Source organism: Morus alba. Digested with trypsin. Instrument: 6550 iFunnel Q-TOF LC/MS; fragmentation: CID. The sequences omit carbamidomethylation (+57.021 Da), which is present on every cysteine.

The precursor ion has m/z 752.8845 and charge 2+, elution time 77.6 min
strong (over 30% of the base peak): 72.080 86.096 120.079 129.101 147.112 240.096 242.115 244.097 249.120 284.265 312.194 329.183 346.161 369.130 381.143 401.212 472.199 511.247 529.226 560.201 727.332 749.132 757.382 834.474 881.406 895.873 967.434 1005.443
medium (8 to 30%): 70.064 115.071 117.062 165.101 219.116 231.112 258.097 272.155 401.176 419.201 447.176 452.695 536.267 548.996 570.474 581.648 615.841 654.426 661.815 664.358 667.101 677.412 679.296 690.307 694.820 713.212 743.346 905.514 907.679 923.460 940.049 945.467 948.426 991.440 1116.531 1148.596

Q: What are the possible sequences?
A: AGDIDGAAAVFDAAIK
Confidence: 0.99
Alternative assignments: none close

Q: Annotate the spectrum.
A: 147.112 y(1); 472.199 b(5); 120.079 immonium F; 86.096 immonium L/I; 72.080 immonium V; 834.474 y(8); 529.226 b(6); 129.101 y(1)-H2O; 244.097 b(3); 664.358 y(6); 1148.596 y(12); 905.514 y(9)

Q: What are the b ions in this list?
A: b3, b5 and b6.

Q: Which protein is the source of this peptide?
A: Signal recognition particle subunit SRP72 (L484_027586, W9S180, Morus notabilis), residues 434 to 449.

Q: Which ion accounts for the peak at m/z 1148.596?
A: The signal at m/z 1148.596 is annotated y(12): the last 12 residues (DGAAAVFDAAIK), charge 1+.